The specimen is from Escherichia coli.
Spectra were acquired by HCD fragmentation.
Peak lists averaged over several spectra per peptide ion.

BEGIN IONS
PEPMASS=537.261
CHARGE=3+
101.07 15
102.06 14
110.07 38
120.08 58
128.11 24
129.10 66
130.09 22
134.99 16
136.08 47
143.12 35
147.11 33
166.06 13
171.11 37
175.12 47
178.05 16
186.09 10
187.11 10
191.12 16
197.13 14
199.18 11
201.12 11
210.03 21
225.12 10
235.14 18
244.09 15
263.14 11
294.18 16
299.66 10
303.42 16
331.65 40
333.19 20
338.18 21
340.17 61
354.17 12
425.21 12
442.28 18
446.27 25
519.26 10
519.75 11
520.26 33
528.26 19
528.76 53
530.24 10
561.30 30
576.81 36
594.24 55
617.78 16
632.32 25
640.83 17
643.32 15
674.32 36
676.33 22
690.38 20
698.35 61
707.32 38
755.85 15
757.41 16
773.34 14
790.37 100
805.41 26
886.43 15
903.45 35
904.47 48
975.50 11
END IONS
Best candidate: KM[+15.9949]GM[+15.9949]NIINDDITGR (99%)
Modified residues: oxidation on M2 and oxidation on M4
Protein's organism: Escherichia coli
Residues the ladder does not order: K1-N5, T12-G13
Annotated peaks: 175.12 [y1] | 333.19 [y3] | 446.27 [y4] | 561.30 [y5] | 676.33 [y6] | 790.37 [y7] | 903.45 [y8] | 594.24 [b5] | 707.32 [b6] | 354.17 [b6^2+] | 773.34 [y7-17] | 886.43 [y8-17] | 530.24 [b5-64] | 643.32 [b6-64]